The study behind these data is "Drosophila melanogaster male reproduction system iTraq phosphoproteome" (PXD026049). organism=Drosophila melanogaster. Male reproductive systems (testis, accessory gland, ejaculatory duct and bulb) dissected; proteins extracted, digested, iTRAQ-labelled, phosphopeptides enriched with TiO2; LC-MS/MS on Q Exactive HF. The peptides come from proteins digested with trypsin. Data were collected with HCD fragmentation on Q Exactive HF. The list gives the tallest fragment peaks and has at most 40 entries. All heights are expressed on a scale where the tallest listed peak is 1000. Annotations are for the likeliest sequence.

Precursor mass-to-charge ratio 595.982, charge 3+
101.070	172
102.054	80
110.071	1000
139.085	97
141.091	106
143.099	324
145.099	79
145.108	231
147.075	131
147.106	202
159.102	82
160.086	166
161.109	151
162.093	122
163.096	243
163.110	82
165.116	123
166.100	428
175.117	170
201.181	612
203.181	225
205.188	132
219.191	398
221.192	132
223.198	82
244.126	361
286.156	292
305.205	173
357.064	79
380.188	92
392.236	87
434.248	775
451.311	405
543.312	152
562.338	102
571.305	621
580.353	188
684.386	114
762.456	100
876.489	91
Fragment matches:
mz,ion
451.311,y1 +K[iTRAQ8plex]
580.353,y2 +E
434.248,b1 +[iTRAQ8plex]-E
571.305,b2 +H
286.156,b2²⁺
684.386,b3 +I
562.338,y2-H2O
762.456,y4-H3PO4
876.489,y5-H3PO4
543.312,a2
101.070,Imm-Q
102.054,Imm-E
110.071,Imm-H
Likeliest peptide: [iTRAQ8plex]-EHIQNS[Phospho]LEK[iTRAQ8plex] (confidence 99%)
Explained intensity: 44% | Protein: Probable elongation factor 1-delta (eEF1delta, Q9VL18) | Residues: 48-56 | Organism: Drosophila melanogaster | Neutral mass: 1784.924 Da